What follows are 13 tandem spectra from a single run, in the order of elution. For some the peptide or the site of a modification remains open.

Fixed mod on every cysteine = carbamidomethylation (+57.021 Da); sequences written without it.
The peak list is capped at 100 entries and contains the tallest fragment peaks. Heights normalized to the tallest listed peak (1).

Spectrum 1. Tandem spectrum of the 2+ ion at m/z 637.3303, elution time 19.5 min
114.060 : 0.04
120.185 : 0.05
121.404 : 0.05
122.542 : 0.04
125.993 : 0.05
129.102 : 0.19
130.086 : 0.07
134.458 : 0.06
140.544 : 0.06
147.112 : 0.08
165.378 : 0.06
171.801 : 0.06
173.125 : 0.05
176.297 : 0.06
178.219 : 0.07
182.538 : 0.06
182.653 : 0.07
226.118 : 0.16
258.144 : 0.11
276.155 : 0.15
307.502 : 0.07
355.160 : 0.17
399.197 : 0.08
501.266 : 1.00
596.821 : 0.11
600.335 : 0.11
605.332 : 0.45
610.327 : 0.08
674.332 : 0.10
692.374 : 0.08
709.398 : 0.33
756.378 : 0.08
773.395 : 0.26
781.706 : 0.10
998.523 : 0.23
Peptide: KM[Oxidation]NGQVVPQEK
Estimated confidence: probable
Elemental formula: C53H92N16O18S; Calculated mass: 1272.6496 Da; Precursor neutral mass: 1272.646 Da; Order taken from the database: K1-V6, P8-Q9
Fragment matches:
129.102 y1-H2O
130.086 y1-NH3
147.112 y1
226.118 internal PQ
258.144 y2-H2O
276.155 y2
355.160 internal PQE
399.197 internal NGQV
501.266 y4
600.335 y5
605.332 prec-CH4SO++
610.327 b6-CH4SO
674.332 b6
709.398 b7-CH4SO
756.378 b7-NH3
773.395 b7
998.523 b9

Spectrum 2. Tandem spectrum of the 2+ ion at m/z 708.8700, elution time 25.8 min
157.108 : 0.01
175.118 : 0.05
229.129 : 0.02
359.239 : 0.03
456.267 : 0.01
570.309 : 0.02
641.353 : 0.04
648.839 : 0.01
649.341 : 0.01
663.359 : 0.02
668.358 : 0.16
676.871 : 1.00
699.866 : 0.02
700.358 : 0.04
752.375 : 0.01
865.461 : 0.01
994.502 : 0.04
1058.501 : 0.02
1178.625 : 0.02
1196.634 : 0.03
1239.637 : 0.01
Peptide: RNNVNM[Oxidation]AIEIAR
Estimated confidence: uncertain
Precursor neutral mass: 1415.725 Da
Fragment matches:
157.108 y1-H2O
175.118 y1
229.129 y2-NH3
359.239 y3
676.871 prec-CH4SO++
699.866 prec-H2O++
700.358 prec-NH3++
752.375 b7-CH4SO
865.461 b8-CH4SO
994.502 b9-CH4SO
1058.501 b9
1178.625 b11-CH4SO
1196.634 y11-CH4SO

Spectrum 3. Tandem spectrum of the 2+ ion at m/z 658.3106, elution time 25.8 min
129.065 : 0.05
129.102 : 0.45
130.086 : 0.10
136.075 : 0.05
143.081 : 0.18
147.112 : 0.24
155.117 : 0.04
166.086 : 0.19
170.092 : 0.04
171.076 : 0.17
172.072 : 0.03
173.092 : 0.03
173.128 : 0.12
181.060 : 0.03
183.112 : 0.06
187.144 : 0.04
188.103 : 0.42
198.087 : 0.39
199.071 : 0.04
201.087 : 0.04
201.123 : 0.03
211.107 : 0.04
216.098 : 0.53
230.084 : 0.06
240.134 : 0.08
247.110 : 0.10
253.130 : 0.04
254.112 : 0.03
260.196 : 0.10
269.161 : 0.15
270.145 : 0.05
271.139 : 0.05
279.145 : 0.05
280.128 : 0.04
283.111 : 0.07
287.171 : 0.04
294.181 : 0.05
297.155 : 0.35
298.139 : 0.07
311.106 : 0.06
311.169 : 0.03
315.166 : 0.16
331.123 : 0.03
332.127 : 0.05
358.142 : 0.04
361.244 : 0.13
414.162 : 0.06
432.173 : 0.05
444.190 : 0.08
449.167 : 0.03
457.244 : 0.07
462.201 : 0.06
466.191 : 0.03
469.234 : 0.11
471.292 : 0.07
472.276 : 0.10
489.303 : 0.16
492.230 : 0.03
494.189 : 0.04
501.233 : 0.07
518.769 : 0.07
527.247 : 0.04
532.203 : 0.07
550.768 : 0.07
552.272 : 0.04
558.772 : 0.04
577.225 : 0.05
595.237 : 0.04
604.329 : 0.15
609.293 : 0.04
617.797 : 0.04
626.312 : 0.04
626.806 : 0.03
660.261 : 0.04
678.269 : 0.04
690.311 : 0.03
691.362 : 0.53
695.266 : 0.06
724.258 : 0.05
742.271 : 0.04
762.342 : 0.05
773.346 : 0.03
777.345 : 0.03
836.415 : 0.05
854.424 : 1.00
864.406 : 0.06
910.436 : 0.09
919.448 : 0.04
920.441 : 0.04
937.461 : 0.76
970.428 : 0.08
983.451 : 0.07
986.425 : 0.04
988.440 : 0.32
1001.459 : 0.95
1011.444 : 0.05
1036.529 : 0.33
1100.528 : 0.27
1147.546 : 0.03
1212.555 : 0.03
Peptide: NTVM[Oxidation]YSDQTIK
Estimated confidence: secure
Elemental formula: C55H90N14O21S; Calculated mass: 1314.6126 Da; Precursor neutral mass: 1314.607 Da; Order taken from the database: N1-T2
Fragment matches:
129.102 y1-H2O
130.086 y1-NH3
136.075 imm. Y
147.112 y1
173.128 internal TV-CO
183.112 internal TV-H2O
188.103 a2
198.087 b2-H2O
199.071 b2-NH3
201.123 internal TV
216.098 b2
247.110 internal VM[Oxidation]
260.196 y2
283.111 internal M[Oxidation]Y-CO
287.171 a3
297.155 b3-H2O
298.139 b3-NH3
311.106 internal M[Oxidation]Y
315.166 b3
331.123 internal SDQ
361.244 y3
432.173 internal SDQT
444.190 b4-H2O
462.201 b4
469.234 y8-CH4SO++
471.292 y4-H2O
472.276 y4-NH3
489.303 y4
492.230 y8-H2O++
494.189 internal YSDQ
501.233 y8++
518.769 y9-CH4SO++
550.768 y9++
604.329 y5
626.312 prec-CH4SO++
691.362 y6
695.266 b6-NH3
836.415 y7-H2O
854.424 y7
937.461 y8-CH4SO
983.451 y8-H2O
1001.459 y8
1036.529 y9-CH4SO
1100.528 y9

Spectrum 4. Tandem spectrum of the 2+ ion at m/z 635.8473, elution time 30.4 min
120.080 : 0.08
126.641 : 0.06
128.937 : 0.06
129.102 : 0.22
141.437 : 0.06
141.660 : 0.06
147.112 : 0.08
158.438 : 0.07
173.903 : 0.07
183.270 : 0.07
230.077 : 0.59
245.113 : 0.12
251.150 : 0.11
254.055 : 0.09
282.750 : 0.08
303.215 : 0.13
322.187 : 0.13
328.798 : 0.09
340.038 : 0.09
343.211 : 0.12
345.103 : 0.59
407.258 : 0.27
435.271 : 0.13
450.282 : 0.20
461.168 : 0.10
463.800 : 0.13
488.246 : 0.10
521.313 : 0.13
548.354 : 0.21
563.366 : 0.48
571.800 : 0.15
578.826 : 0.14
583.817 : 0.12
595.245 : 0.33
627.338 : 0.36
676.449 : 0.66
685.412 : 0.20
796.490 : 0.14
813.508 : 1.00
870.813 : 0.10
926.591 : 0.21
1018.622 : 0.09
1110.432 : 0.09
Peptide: NDDIHLLFRK
Estimated confidence: secure
Elemental formula: C57H91N17O16; Calculated mass: 1269.6830 Da; Precursor neutral mass: 1269.680 Da; Order taken from the database: none
Fragment matches:
120.080 imm. F
129.102 y1-H2O
147.112 y1
230.077 b2
251.150 internal IH
303.215 y2
345.103 b3
407.258 y6++
450.282 y3
463.800 y7++
521.313 y8++
563.366 y4
578.826 y9++
595.245 b5
627.338 prec-NH3++
676.449 y5
813.508 y6
926.591 y7

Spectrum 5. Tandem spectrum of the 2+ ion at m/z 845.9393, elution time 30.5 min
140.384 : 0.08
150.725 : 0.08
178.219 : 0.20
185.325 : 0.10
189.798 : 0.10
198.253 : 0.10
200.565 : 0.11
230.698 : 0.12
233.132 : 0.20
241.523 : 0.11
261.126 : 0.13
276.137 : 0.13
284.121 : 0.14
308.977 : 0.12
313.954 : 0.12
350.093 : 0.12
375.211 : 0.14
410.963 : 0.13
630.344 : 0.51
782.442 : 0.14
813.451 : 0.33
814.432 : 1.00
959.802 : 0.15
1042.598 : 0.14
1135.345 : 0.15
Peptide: M[Oxidation]ILEM[Oxidation]KVPSPGESIK
Estimated confidence: uncertain
Precursor neutral mass: 1689.864 Da
Fragment matches:
233.132 a2
261.126 b2
630.344 y6
813.451 b7-CH4SO
814.432 y8

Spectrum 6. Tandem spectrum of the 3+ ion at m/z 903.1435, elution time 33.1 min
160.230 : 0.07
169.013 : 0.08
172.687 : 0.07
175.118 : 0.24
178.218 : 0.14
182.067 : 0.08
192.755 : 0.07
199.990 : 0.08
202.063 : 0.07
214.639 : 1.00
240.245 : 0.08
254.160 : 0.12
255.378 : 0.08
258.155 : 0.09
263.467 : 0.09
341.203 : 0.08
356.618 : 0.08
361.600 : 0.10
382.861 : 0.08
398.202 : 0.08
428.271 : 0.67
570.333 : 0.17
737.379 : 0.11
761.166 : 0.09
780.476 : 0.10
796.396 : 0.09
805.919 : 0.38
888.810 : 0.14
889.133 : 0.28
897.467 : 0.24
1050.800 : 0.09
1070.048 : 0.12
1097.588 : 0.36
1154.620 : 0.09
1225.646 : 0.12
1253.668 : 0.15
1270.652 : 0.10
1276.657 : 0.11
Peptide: TRAGIAPLTTDGVNASAGGVQINDPRR
Estimated confidence: probable
Elemental formula: C112H191N39O39; Calculated mass: 2706.4161 Da; Precursor neutral mass: 2706.409 Da; Order taken from the database: T1-R2, A3-A6, P7-L8, T9-D11, N14-D24, P25-R26
Fragment matches:
175.118 y1
214.639 y3++
254.160 internal PR
258.155 b2
428.271 y3
570.333 b6
780.476 b8
805.919 y16++
897.467 prec-NH3+++
1097.588 b11
1154.620 b12
1225.646 y25++
1253.668 b13

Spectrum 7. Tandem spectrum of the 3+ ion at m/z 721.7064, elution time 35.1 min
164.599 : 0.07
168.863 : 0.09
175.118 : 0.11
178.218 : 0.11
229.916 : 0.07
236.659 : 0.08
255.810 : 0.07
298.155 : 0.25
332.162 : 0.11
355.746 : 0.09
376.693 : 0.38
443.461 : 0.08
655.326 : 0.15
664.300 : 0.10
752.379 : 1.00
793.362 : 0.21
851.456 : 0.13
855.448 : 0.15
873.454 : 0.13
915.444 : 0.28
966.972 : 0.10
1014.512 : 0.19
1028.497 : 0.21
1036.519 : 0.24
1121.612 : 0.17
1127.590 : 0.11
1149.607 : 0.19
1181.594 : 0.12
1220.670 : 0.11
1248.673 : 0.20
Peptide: RISQMGLSYLVYPGANHTR
Estimated confidence: probable
Elemental formula: C95H151N29O27S; Calculated mass: 2162.1055 Da; Precursor neutral mass: 2162.097 Da; Order taken from the database: R1-S8, G14-T18
Fragment matches:
175.118 y1
376.693 y7++
655.326 y6
752.379 y7
855.448 b8-H2O
873.454 b8
915.444 y8
1014.512 y9
1036.519 b9
1121.612 a10
1127.590 y10
1149.607 b10
1248.673 b11

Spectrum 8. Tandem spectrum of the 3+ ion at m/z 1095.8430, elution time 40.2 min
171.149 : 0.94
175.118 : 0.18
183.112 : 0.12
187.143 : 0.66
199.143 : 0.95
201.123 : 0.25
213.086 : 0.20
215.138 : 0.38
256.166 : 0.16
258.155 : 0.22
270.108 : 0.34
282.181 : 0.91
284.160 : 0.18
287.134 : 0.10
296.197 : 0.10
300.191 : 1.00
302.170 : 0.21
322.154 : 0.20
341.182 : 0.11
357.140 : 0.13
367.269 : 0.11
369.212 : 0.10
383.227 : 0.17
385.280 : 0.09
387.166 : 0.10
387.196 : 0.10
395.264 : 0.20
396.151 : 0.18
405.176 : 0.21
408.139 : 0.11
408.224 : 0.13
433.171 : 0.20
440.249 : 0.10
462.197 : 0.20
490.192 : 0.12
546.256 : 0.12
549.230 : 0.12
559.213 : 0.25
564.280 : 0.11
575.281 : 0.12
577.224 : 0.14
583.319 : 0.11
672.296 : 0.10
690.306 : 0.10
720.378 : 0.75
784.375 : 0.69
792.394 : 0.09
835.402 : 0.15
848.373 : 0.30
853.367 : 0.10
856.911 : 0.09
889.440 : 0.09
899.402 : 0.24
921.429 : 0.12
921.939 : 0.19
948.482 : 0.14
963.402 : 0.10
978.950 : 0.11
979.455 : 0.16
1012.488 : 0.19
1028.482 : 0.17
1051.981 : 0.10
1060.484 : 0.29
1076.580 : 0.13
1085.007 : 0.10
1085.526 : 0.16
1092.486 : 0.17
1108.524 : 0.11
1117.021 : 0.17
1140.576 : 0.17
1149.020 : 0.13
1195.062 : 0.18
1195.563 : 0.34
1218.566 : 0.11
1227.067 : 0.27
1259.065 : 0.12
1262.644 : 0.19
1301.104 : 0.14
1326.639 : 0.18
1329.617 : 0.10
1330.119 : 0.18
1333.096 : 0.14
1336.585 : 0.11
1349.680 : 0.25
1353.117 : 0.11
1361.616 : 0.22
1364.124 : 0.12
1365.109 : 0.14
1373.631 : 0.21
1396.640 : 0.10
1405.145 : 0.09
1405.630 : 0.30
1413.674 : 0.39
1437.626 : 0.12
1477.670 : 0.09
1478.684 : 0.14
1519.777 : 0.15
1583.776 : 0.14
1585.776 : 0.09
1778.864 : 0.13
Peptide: VVTLSGPDGYIYDEEGISGEKIDHM[Oxidation]LEM[Oxidation]R
Estimated confidence: probable
Elemental formula: C141H221N35O51S2; Calculated mass: 3284.5217 Da; Precursor neutral mass: 3284.507 Da; Order taken from the database: L4-G6, P7-D8, G9-Y10, Y12-I17, S18-I22, H24-M25, L26-E27
Fragment matches:
171.149 a2
175.118 y1
199.143 b2
258.155 y2-CH4SO
270.108 internal GPD
282.181 b3-H2O
284.160 internal TLS-H2O
300.191 b3
302.170 internal TLS
322.154 y2
357.140 internal SGPD
387.196 y3-CH4SO
395.264 b4-H2O
408.139 internal YDE
433.171 internal PDGY
546.256 internal PDGYI
564.280 y4
784.375 y6-CH4SO
848.373 y6
899.402 y7-CH4SO
963.402 y7
1012.488 y8-CH4SO
1060.484 y18-CH4SO++
1092.486 y18++
1117.021 y19-CH4SO++
1140.576 y9-CH4SO
1149.020 y19++
1227.067 y21-CH4SO++
1259.065 y21++
1326.639 y11-CH4SO
1353.117 b25-NH3++
1361.616 b25++
1365.109 y23++
1413.674 y12-CH4SO
1477.670 y12
1478.684 y12 isotope
1583.776 y14-CH4SO

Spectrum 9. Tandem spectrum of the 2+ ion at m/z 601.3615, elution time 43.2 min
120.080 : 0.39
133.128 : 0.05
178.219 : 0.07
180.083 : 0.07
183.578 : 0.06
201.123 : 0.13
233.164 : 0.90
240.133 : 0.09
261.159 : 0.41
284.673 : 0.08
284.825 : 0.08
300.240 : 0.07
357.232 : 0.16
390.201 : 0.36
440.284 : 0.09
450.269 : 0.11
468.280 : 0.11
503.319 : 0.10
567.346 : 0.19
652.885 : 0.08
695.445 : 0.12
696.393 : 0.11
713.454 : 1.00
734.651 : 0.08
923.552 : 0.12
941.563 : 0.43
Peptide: FIEVPLGTVVK
Estimated confidence: probable
Elemental formula: C58H96N12O15; Calculated mass: 1200.7118 Da; Precursor neutral mass: 1200.708 Da; Order taken from the database: F1-I2, P5-L6, G7-K11
Fragment matches:
120.080 imm. F
201.123 internal TV
233.164 a2
261.159 b2
357.232 y7++
390.201 b3
468.280 internal PLGTV
503.319 y5
567.346 internal PLGTVV
695.445 y7-H2O
713.454 y7
923.552 y9-H2O
941.563 y9

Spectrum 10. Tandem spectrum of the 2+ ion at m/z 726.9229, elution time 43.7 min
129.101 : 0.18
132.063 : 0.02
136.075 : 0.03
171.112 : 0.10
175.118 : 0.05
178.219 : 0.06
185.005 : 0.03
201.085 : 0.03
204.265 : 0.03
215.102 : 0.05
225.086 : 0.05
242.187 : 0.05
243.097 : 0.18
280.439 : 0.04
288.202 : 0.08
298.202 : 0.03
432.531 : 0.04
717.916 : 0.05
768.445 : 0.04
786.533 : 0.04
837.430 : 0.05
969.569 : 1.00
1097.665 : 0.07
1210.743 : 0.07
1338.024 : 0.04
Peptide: [Acetyl]-AEIKPAEISAILR
Estimated confidence: probable
Elemental formula: C65H113N17O20; Calculated mass: 1451.8348 Da; Precursor neutral mass: 1451.831 Da; Order taken from the database: A1-E2, P5-I11
Fragment matches:
175.118 y1
201.085 internal AE
215.102 a2
225.086 b2-H2O
242.187 internal IK
243.097 b2
288.202 y2
717.916 prec-H2O++
969.569 y9
1097.665 y10
1210.743 y11

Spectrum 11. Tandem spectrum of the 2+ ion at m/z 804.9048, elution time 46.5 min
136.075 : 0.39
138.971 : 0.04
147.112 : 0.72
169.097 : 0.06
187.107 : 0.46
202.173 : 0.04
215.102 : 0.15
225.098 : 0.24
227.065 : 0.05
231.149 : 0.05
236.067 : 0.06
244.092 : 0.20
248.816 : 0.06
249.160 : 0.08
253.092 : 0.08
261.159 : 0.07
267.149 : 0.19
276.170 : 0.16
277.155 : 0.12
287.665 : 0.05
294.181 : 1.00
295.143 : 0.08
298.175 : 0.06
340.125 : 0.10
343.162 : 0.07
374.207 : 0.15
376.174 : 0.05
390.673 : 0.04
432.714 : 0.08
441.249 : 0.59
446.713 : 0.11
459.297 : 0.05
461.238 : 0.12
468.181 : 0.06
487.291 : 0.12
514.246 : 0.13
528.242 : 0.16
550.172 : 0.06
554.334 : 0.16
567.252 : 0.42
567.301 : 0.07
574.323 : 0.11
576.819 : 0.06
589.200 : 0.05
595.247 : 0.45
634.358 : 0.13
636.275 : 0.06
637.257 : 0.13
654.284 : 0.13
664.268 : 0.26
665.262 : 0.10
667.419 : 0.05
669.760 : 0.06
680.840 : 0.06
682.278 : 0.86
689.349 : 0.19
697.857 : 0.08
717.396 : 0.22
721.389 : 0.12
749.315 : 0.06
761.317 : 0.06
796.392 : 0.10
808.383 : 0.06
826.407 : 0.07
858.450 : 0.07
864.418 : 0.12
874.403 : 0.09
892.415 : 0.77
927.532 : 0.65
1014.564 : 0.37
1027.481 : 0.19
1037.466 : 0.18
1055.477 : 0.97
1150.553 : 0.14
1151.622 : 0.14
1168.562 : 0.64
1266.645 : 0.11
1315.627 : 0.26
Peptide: DVQDHSPIYIFFK
Estimated confidence: secure
Elemental formula: C77H109N17O21; Calculated mass: 1607.7984 Da; Precursor neutral mass: 1607.795 Da; Order taken from the database: D1-V2, P7-I8
Fragment matches:
136.075 imm. Y
147.112 y1
187.107 a2
215.102 b2
225.098 internal HS
244.092 internal QD
253.092 internal DH
261.159 internal IF
267.149 internal FF-CO
276.170 y2-H2O
277.155 y2-NH3
294.181 y2
295.143 internal FF
298.175 internal SPI
340.125 internal DHS
343.162 b3
374.207 internal PIY
441.249 y3
446.713 b8++
461.238 internal SPIY
468.181 internal QDHS
487.291 internal PIYI
528.242 b9++
554.334 y4
567.252 a5
595.247 b5
634.358 internal PIYIF
654.284 a6
664.268 b6-H2O
682.278 b6
689.349 y11-NH3++
697.857 y11++
717.396 y5
761.317 b7-H2O
796.392 prec-NH3++
864.418 a8
874.403 b8-H2O
892.415 b8
927.532 y7
1014.564 y8
1027.481 a9
1037.466 b9-H2O
1055.477 b9
1150.553 b10-H2O
1151.622 y9
1168.562 b10
1266.645 y10
1315.627 b11

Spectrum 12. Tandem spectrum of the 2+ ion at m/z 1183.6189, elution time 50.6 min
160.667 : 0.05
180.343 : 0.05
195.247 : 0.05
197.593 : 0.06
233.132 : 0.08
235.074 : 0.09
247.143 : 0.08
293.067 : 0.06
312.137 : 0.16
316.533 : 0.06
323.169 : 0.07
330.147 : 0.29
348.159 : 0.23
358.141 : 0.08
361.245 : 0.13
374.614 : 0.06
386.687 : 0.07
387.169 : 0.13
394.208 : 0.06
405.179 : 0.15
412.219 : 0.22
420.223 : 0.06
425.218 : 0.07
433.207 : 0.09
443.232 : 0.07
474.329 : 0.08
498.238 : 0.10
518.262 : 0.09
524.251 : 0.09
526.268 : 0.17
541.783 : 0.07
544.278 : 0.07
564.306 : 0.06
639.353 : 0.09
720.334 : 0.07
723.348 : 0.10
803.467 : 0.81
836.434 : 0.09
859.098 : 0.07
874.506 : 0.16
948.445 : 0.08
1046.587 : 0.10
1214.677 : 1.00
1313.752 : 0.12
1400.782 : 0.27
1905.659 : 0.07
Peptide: ISM[Oxidation]LGFDSVSVPATAAPMTITLK
Estimated confidence: probable
Elemental formula: C105H176N24O33S2; Calculated mass: 2365.2273 Da; Precursor neutral mass: 2365.223 Da; Order taken from the database: I1-M3, L4-G5, F6-V9, P12-A13, T14-A15, P17-T19, T21-K23
Fragment matches:
235.074 internal SM[Oxidation]
330.147 b3-H2O
348.159 b3
361.245 y3
405.179 internal SM[Oxidation]LG
412.219 internal PATAA
433.207 internal LGFD
443.232 b4-H2O
474.329 y4
518.262 b5
544.278 internal PMTIT
803.467 y7
874.506 y8
948.445 b9-H2O
1046.587 y10
1214.677 y12
1313.752 y13
1400.782 y14

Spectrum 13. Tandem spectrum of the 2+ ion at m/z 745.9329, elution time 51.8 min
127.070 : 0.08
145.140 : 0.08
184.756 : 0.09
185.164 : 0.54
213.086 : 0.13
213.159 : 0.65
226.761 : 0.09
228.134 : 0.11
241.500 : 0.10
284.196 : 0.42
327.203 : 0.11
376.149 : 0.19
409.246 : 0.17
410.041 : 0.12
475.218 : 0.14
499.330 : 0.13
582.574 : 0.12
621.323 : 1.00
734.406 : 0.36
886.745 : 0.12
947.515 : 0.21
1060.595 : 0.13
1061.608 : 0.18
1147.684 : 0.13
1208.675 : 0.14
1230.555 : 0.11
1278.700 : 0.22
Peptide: IVAFLNVIPDYVK
Estimated confidence: secure
Elemental formula: C73H115N15O18; Calculated mass: 1489.8545 Da; Precursor neutral mass: 1489.851 Da; Order taken from the database: I1-V2, N6-V7, P9-D10, Y11-K13
Fragment matches:
185.164 a2
213.086 internal PD
213.159 b2
228.134 internal LN
284.196 b3
327.203 internal LNV
376.149 internal PDY
409.246 y3
475.218 internal PDYV
621.323 y5
734.406 y6
947.515 y8
1060.595 y9
1278.700 y11

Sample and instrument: This one is from Flavobacterium johnsoniae UW101. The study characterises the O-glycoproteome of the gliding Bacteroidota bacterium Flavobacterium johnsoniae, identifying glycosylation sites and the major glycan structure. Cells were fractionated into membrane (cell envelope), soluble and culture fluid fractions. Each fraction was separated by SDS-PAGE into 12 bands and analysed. Conditions of this sample: strain: UW101; extract: SDS-PAGE gel bands, trypsin digest. The protease used was trypsin. Measured on Orbitrap Fusion Lumos.